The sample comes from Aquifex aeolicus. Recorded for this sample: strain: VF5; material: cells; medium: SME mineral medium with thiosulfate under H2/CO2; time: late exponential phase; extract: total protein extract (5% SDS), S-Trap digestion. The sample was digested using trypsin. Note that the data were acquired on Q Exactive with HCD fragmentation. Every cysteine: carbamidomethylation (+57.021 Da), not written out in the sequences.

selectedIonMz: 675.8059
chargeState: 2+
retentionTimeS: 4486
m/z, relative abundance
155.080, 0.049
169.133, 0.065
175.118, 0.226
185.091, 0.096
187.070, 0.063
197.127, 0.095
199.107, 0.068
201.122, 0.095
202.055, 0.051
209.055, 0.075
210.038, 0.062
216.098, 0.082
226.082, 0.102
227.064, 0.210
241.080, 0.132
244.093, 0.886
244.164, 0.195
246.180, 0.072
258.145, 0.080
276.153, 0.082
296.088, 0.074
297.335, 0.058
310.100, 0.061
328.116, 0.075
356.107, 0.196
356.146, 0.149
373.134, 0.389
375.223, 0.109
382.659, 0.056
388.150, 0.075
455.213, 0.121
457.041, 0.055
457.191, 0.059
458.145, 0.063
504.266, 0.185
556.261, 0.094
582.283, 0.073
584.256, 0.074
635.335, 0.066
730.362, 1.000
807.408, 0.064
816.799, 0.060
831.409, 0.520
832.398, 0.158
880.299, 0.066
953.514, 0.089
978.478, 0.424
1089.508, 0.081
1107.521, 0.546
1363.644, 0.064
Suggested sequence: DQEFTPEEVEK
P(correct): 0.99
Formula: C58H87N13O24
Monoisotopic mass: 1349.5987 Da
Precursor mass error: -1.1 ppm
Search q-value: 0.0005
Source protein: Valine--tRNA ligase (valS, O67411)
Protein positions: 625-635
Protein's organism: Aquifex aeolicus
Specificity: one end was not made by the enzyme
Order taken from the database: D1-Q2, P6-E7, E10-K11
Peak identities:
mz,ion
199.107,TP internal
216.098,a2
226.082,b2-H2O
227.064,b2-NH3
244.093,b2
258.145,y2-H2O
276.153,y2
356.107,b3-NH3
356.146,PEE internal
373.134,b3
375.223,y3
455.213,PEEV internal
457.191,TPEE internal
504.266,y4
584.256,PEEVE internal
730.362,y6
831.409,y7
978.478,y8
1089.508,y9-H2O
1107.521,y9